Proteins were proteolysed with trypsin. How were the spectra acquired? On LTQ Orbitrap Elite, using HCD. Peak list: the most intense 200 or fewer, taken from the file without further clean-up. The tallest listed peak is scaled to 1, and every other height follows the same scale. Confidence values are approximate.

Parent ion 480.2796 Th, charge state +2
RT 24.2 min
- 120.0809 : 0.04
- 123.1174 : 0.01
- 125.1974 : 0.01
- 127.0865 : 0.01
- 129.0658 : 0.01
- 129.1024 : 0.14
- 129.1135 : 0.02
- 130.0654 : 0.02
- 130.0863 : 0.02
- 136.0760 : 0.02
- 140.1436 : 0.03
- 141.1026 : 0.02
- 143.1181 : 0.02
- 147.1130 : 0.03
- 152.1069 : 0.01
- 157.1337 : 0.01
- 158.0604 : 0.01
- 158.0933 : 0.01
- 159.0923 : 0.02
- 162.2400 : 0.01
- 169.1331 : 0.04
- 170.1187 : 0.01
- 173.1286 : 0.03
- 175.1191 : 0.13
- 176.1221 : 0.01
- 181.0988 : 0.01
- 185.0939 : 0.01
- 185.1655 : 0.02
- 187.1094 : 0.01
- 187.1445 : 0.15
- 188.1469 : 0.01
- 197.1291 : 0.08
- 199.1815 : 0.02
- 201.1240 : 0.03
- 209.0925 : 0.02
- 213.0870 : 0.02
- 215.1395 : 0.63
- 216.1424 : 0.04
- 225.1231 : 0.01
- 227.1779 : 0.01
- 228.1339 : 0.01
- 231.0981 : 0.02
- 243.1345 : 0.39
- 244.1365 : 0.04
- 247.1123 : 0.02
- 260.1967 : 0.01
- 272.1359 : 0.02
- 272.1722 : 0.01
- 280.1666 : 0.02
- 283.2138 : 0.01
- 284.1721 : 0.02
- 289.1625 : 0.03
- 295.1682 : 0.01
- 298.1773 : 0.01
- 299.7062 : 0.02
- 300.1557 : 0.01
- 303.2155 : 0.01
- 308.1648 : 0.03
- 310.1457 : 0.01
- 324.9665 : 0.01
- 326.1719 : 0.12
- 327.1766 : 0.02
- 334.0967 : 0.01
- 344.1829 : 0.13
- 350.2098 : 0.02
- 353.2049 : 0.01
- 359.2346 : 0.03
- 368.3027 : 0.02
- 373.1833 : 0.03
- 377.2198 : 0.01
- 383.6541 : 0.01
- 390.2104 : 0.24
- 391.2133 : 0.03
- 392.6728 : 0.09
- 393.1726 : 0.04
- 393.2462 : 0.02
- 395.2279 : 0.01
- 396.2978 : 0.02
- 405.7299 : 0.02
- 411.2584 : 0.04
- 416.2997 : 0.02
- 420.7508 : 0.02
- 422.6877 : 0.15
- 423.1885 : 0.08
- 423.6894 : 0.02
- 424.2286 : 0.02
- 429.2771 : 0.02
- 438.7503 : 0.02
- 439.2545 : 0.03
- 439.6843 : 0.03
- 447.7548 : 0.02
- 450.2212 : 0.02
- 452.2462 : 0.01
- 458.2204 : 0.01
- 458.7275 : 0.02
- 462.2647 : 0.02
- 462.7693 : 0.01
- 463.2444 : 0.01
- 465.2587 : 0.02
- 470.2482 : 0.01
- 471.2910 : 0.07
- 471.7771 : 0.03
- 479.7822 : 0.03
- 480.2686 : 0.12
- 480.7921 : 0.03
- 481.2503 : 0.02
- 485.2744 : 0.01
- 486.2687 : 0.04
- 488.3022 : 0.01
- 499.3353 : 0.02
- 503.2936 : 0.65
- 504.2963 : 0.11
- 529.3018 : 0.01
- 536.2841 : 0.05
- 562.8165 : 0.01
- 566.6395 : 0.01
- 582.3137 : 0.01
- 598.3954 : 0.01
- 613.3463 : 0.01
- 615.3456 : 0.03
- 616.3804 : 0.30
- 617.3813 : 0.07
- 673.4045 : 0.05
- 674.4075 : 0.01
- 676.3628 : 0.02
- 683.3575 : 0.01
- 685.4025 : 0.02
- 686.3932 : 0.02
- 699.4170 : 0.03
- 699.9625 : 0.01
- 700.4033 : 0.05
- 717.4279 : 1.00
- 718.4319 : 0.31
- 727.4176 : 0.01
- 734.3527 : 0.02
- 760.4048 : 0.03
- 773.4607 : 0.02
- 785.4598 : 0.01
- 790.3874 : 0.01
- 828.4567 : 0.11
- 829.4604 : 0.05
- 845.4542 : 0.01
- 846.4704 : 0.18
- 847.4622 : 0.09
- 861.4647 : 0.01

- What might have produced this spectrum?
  {"LETIITNR": 0.99}

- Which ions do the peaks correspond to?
  175.1191 [y1], 289.1625 [y2], 390.2104 [y3], 503.2936 [y4], 616.3804 [y5], 717.4279 [y6], 846.4704 [y7], 243.1345 [b2], 344.1829 [b3], 158.0933 [y1-NH3], 272.1359 [y2-NH3], 373.1833 [y3-NH3], 486.2687 [y4-NH3], 699.4170 [y6-H2O], 700.4033 [y6-NH3], 350.2098 [y6-H2O^2], 828.4567 [y7-H2O], 225.1231 [b2-H2O], 326.1719 [b3-H2O], 439.2545 [b4-H2O], 215.1395 [a2], 199.1815 [int. II-CO], 213.0870 [int. ET-H2O], 227.1779 [int. II], 231.0981 [int. ET], 129.1135 [R immonium], 176.1221 [y1 isotope], 216.1424 [a2 isotope], 244.1365 [b2 isotope], 327.1766 [b3-H2O isotope], 391.2133 [y3 isotope], 504.2963 [y4 isotope], 617.3813 [y5 isotope], 718.4319 [y6 isotope], 829.4604 [y7-H2O isotope]

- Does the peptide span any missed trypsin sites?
  Count: 0.